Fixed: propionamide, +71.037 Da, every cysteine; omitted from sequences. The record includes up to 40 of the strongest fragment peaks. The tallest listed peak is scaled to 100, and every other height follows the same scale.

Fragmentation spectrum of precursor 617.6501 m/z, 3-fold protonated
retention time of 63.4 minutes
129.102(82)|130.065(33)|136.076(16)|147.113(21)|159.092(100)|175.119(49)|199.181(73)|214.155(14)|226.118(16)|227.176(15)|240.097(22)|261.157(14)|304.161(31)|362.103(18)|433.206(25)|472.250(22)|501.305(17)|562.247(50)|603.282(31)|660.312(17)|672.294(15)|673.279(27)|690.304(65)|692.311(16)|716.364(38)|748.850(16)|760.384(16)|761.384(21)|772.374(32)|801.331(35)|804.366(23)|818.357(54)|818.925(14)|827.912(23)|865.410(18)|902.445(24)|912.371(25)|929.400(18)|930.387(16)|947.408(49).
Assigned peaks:
129.10 y1-H2O
147.11 y1
199.18 a2
227.18 b2
261.16 y2
433.21 y7(2+)
660.31 y11-CH4SO(2+)
692.31 y11(2+)
748.85 y12(2+)
804.37 y13-NH3(2+)
865.41 y7
Possible identities:
* LIQLM(ox)EEIM(ox)AEKENK | 90%
Modified residues: oxidation on M5 and oxidation on M9 | Chemical formula: C78H135N19O28S2 | Matched intensity: 27% | Bond coverage: 6 of 14 | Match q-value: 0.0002 | Protein match: Probable ATP-dependent RNA helicase DDX17 (DDX17, Q92841) | Residues: 406-420 | Residues the ladder does not order: M5-I8, M9-E13

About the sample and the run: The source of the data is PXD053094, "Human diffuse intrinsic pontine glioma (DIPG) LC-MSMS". Organism(s): Homo sapiens. The sample: material: anti-Flag immunoprecipitate from whole-cell lysate; extract: Flag affinity pull-down, SDS-PAGE gel bands. The proteins were cleaved with trypsin. Recorded with HCD fragmentation (instrument: Q Exactive HF).